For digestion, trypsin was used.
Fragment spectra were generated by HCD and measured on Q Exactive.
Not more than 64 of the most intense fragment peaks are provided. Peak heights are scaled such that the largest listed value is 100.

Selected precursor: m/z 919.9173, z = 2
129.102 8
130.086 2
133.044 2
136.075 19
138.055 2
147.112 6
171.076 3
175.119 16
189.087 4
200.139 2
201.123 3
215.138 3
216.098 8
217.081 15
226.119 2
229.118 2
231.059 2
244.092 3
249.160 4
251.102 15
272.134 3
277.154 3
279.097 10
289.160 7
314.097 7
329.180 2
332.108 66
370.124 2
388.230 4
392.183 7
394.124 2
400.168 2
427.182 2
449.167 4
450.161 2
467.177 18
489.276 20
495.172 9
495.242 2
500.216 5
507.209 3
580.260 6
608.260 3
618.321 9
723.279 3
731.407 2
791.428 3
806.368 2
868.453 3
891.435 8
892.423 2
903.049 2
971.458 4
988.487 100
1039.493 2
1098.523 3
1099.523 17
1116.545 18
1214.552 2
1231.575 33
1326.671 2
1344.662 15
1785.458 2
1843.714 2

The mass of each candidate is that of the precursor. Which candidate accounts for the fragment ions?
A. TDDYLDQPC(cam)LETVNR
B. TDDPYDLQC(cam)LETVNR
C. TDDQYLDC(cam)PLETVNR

A
b and y ions that find a matching peak: 16 for A, 9 for B and 9 for C.

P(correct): 99%
Fragment annotation:
mz,ion
988.487,y8
332.108,b3
1231.575,y10
489.276,y4
136.075,Y immonium
1116.545,y9
467.177,a4
1099.523,y9-NH3
175.119,y1
217.081,b2
251.102,internal DY-CO
1344.662,y11
279.097,internal DY
495.172,b4
618.321,y5
891.435,y7
216.098,internal DQ-CO
314.097,b3-H2O
392.183,internal DYL
289.160,y2
580.260,a5
500.216,internal PC(cam)LE
189.087,a2
971.458,y8-NH3
249.160,internal YL-CO
388.230,y3
272.134,y2-NH3
608.260,b5
201.123,internal TV
507.209,internal DDYL
244.092,internal DQ
277.154,internal YL
723.279,b6
731.407,y6
229.118,internal LD
394.124,internal DDY
1214.552,y10-NH3
231.059,internal DD
226.119,internal QP
133.044,C(cam) immonium